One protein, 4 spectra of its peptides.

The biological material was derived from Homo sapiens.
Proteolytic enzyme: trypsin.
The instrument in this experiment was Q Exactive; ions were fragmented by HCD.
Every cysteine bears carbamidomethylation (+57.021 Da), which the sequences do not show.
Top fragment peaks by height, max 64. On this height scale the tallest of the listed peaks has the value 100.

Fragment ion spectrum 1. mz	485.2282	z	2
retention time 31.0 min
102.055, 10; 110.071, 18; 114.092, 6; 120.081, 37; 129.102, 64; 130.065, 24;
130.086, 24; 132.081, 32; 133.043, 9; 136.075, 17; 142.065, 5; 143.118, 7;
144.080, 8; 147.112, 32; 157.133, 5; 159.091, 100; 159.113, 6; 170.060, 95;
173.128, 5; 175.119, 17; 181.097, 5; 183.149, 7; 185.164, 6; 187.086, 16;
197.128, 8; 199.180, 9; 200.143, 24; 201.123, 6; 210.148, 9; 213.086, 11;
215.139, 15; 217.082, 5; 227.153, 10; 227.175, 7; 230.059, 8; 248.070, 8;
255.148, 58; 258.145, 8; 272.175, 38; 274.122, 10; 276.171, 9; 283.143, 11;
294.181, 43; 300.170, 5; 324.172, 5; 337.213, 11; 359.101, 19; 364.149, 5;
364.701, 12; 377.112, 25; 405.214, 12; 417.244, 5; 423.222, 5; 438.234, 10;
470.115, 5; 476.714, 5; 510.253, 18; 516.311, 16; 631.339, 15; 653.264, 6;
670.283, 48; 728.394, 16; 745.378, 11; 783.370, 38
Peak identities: y1 147.112, y2 294.181, y3 423.222, y4 510.253, y5 670.283, y6 783.370, b2 300.170, y1-H2O 129.102, y1-NH3 130.086, y2-H2O 276.171, y3-H2O 405.214, y5-NH3 653.264, a2 272.175, parent-NH3^2 476.714, CSE-H2O internal 359.101, SEF internal 364.149, CSE internal 377.112, imm E 102.055, imm F 120.081, imm C(cam) 133.043, imm W 159.091
Peptide candidates:
#1 WLCSEFK	99%

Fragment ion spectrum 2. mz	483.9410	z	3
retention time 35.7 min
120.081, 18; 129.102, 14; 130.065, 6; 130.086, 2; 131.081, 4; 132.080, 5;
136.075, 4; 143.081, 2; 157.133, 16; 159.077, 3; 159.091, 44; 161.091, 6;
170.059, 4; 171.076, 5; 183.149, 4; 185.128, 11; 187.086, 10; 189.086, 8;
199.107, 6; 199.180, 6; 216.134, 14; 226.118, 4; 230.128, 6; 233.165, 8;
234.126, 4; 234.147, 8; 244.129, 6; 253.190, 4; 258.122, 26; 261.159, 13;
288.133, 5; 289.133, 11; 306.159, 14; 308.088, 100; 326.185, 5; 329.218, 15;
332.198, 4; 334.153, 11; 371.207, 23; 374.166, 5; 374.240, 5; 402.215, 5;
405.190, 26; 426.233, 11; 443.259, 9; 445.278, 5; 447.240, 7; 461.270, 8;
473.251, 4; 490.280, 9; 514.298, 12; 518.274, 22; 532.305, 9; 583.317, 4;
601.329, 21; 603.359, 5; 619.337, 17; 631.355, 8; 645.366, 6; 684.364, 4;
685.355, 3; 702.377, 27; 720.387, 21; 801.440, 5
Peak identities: y2 234.147, y4 461.270, y5 532.305, y6 619.337, y7 720.387, b2 185.128, b3 371.207, b4 518.274, b5 631.355, y1-H2O 129.102, y1-NH3 130.086, y2-H2O 216.134, y3-H2O 329.218, y4-H2O 443.259, y5-H2O 514.298, y6-H2O 601.329, y7-H2O 702.377, y8-H2O 801.440, a2 157.133, a4 490.280, a5 603.359, SA-CO internal 131.081, SA internal 159.077, TS-CO internal 161.091, TS-H2O internal 171.076, TS internal 189.086, AW-CO internal 230.128, FL-CO internal 233.165, AW internal 258.122, FL internal 261.159, WF-CO internal 306.159, WF internal 334.153, TSAN internal 374.166, AWF internal 405.190, WFL internal 447.240, imm F 120.081, imm W 159.091
Peptide candidates:
#1 IAWFLVTSANLSK	99%

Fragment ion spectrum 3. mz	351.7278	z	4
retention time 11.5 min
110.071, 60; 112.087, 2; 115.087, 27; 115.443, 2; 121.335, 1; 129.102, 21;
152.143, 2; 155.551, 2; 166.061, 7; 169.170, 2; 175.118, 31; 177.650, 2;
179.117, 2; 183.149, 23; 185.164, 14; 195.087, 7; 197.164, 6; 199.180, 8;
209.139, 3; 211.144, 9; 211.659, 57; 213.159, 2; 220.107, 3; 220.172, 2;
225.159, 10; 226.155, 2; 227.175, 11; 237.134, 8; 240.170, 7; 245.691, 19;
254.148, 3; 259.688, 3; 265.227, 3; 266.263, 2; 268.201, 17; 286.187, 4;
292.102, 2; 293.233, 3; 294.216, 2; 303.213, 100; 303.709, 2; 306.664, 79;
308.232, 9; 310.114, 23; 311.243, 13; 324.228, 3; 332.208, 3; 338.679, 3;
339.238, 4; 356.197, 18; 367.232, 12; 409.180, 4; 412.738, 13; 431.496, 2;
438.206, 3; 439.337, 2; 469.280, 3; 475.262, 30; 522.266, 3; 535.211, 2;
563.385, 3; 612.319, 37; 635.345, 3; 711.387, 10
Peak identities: y1 175.118, y2 303.213, y4 475.262, y5 612.319, y5^2 306.664, y6 711.387, y6^2 356.197, y7^2 412.738, y8^2 469.280, b2^2 129.102, y2-NH3 286.187, b2-NH3 240.170, b5-NH3 563.385, PI-CO internal 183.149, LV-CO internal 185.164, HG internal 195.087, IL-CO internal 199.180, VH-CO internal 209.139, PI internal 211.144, LV internal 213.159, KP internal 226.155, IL internal 227.175, VH internal 237.134, HGD internal 310.114, PIL internal 324.228, KPI internal 339.238, VHGD internal 409.180, HGDK internal 438.206, imm H 110.071, imm R-NH3 112.087
Peptide candidates:
#1 KKPILLVHGDKR	99%

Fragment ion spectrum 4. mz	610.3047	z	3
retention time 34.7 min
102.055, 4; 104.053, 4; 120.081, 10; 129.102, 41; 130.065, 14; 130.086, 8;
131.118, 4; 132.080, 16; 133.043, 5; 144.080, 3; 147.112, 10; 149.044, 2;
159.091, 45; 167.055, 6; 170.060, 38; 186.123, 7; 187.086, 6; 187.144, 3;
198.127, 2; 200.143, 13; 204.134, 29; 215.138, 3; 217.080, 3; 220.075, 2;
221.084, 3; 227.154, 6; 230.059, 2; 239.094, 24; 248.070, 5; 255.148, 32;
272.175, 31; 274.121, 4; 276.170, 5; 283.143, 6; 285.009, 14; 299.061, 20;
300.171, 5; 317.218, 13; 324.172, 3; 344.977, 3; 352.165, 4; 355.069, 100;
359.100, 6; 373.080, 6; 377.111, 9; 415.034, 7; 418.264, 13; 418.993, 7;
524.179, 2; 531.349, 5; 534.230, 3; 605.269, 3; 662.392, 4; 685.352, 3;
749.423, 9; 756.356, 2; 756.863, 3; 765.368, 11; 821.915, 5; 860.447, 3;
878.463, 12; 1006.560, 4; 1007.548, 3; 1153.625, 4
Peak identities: y1 147.112, y2 204.134, y3 317.218, y4 418.264, y5 531.349, y6 662.392, y7 749.423, y8 878.463, y9 1006.560, y10 1153.625, y12^2 685.352, y13^2 765.368, y14^2 821.915, b2 300.171, y1-H2O 129.102, y1-NH3 130.086, y2-H2O 186.123, y8-H2O 860.447, y13-H2O^2 756.356, y13-NH3^2 756.863, a2 272.175, CSE-H2O internal 359.100, CSE internal 377.111, CSEF internal 524.179, imm E 102.055, imm M 104.053, imm F 120.081, imm C(cam) 133.043, imm W 159.091
Peptide candidates:
#1 WLCSEFKESMLTLGK	99%

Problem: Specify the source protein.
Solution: Tyrosyl-DNA phosphodiesterase 1 (TDP1, Q9NUW8).

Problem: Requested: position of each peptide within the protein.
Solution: KKPILLVHGDKR (221-232), WLCSEFK (411-417), WLCSEFKESMLTLGK (411-425), IAWFLVTSANLSK (507-519).

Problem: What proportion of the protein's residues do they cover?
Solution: The protein has 608 residues and they cover 40 of them (7%).